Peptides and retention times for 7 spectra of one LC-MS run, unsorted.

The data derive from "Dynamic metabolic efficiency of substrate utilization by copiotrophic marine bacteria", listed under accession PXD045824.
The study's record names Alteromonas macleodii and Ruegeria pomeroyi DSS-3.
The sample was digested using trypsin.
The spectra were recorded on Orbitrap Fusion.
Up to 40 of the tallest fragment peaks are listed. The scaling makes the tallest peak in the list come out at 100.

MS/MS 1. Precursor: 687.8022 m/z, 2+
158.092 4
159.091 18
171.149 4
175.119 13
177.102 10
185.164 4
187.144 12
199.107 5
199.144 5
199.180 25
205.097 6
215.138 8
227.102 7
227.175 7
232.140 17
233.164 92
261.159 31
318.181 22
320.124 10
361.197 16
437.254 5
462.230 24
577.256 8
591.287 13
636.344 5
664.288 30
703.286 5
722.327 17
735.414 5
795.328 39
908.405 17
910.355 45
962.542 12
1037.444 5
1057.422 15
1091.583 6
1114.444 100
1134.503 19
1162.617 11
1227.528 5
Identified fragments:
y1 +R	175.119
y2 +G	232.140
y4 +TE	462.230
y5 +D	577.256
y6 +S	664.288
y7 +M	795.328
y8 +D	910.355
y9 +F	1057.422
y10 +G	1114.444
y11 +L	1227.528
b2 +FL	261.159
b3 +G	318.181
y1-17	158.092
a2	233.164
int. GF-28	177.102
int. GF	205.097
int. GFD	320.124
Likeliest peptide: FLGFDMSDTEGR
Certainty: near certain
Probable co-eluting peptide: LISDKNEEPEWMTEWR (3+), giving b2 227.175, y2 361.197, y4 591.287, y5 722.327, y6 908.405, y7 1037.444, y8 1134.503
tR = 103.4 min

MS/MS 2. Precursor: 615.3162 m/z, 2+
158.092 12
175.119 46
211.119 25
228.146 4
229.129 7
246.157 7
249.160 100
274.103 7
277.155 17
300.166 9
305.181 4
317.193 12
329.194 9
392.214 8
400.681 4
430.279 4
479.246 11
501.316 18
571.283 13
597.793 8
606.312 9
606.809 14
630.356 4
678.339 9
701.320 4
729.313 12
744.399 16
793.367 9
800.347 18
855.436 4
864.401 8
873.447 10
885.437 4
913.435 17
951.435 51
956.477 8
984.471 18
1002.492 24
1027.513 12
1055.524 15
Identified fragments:
y1 +R	175.119
y2 +A	246.157
y3 +A	317.193
y4 +L	430.279
y5 +A	501.316
y6 +E	630.356
y7 +N	744.399
y8 +E	873.447
y9 +E	1002.492
b2 +AR	228.146
b6	729.313
b7 +A	800.347
b7^2	400.681
b8 +L	913.435
b9 +A	984.471
b10 +A	1055.524
y1-17	158.092
y2-17	229.129
y3-17	300.166
y8-18	855.436
y10-17^2	571.283
b2-17	211.119
a3	329.194
a6	701.320
a8	885.437
a9	956.477
a10	1027.513
parent-18^2	606.312
parent-17^2	606.809
Likeliest peptide: AREENEALAAR
Certainty: near certain
Probable co-eluting peptide: YISADAQSSSAK (2+), giving b2 277.155, y3 305.181, y4 392.214, y5 479.246, y7 678.339, y8 793.367, y9 864.401, y10 951.435
tR = 36.0 min

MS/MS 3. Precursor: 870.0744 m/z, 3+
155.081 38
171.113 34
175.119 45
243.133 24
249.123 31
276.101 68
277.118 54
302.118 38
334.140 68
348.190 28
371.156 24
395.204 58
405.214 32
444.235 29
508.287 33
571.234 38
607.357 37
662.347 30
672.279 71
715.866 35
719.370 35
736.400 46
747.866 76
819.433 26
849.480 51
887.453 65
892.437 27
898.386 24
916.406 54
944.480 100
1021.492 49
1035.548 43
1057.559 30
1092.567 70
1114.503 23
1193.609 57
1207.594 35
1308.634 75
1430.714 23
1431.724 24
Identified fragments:
y1 +R	175.119
y3 +GY	395.204
y4 +L	508.287
y5 +V	607.357
y6 +E	736.400
y7 +I	849.480
y9 +GE	1035.548
y10 +G	1092.567
y11 +T	1193.609
y14^2 +PGM(ox)	747.866
b7	672.279
b9 +PF	916.406
b11 +PT	1114.503
y6-17	719.370
y14-64^2	715.866
b9-18	898.386
a2	171.113
int. PG	155.081
int. EI	243.133
int. PGM(ox)	302.118
int. PGTD	371.156
int. PGTDAE	571.234
Likeliest peptide: TPGTDAEPFPTPGM(ox)TGGEIEVLGYR
Certainty: near certain
tR = 109.0 min

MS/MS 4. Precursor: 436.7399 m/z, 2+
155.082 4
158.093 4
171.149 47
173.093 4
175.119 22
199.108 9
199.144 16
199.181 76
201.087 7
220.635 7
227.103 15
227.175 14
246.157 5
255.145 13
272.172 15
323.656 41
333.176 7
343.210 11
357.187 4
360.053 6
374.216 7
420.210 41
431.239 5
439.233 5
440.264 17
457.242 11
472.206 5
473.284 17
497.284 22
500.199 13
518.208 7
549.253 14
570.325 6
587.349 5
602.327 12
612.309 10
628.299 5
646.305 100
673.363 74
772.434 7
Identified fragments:
y3 +GEK	333.176
y4 +S	420.210
y5 +E	549.253
y6 +P	646.305
y6^2	323.656
b2 +II	227.175
y6-18	628.299
a2	199.181
int. PE-28	199.108
int. PE	227.103
int. PESGE	500.199
Likeliest peptide: IIPESGEK
Certainty: near certain
Probable co-eluting peptide: VVAEVQAR (2+), giving y1 175.119, b2 199.144, y2 246.157, y3 374.216, y4 473.284, y5 602.327, y6 673.363, y7 772.434
tR = 37.2 min

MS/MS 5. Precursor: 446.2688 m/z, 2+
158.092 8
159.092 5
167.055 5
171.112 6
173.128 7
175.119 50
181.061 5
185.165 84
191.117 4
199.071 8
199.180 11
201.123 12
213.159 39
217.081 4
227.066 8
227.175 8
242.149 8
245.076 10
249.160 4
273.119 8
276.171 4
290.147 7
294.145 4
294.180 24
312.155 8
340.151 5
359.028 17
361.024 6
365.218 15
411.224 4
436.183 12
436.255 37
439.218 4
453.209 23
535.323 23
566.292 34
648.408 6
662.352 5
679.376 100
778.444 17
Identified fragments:
y1 +R	175.119
y2 +D	290.147
y3 +Y	453.209
y4 +L	566.292
y5 +L	679.376
y6 +V	778.444
b2 +IV	213.159
y1-17	158.092
y2-17	273.119
y3-17	436.183
y5-17	662.352
a2	185.165
int. LL-28	199.180
int. LL	227.175
Likeliest peptide: IVLLYDR
Certainty: near certain
Probable co-eluting peptide: EDIVAAFK (2+), giving b2 245.076, y2 294.180, y3 365.218, y4 436.255, y5 535.323, y6 648.408
tR = 80.4 min

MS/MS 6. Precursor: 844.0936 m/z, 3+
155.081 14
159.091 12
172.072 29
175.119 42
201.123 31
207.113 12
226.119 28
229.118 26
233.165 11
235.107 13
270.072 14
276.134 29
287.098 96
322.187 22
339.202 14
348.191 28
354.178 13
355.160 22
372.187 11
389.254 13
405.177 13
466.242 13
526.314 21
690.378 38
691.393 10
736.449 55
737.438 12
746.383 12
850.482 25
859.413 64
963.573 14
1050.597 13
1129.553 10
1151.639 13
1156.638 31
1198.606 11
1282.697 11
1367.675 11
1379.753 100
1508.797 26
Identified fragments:
y1 +R	175.119
y3 +TI	389.254
y4 +H	526.314
y6 +PL	736.449
y7 +N	850.482
y8 +L	963.573
y9 +S	1050.597
y10 +T	1151.639
y11 +M	1282.697
y12 +P	1379.753
y12^2	690.378
y13 +E	1508.797
b2 +GN	172.072
b3 +D	287.098
y13-17^2	746.383
b3-17	270.072
int. IS	201.123
int. SF-28	207.113
int. DI	229.118
int. SF	235.107
int. FQ	276.134
int. ISF	348.191
int. QEP	355.160
int. FQE	405.177
Likeliest peptide: GNDISFIFQEPMTSLNPLHTIR
Certainty: near certain
tR = 131.7 min

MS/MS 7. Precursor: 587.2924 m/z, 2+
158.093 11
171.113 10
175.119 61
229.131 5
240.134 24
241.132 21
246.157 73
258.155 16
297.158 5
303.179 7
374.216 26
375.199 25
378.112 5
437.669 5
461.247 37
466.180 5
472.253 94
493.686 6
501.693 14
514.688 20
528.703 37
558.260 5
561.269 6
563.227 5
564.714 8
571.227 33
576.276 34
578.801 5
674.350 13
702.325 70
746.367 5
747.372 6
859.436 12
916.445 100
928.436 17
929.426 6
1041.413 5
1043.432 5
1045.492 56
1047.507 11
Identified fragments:
y1 +R	175.119
y2 +A	246.157
y3 +E	375.199
y5 +AD	561.269
y6 +L	674.350
y9 +GGA	859.436
y10 +G	916.445
y11 +E	1045.492
b10	928.436
y1-17	158.093
y2-17	229.131
b2-18	240.134
b3-18	297.158
Likeliest peptide: KEGGGALADEAR
Certainty: very likely
tR = 34.4 min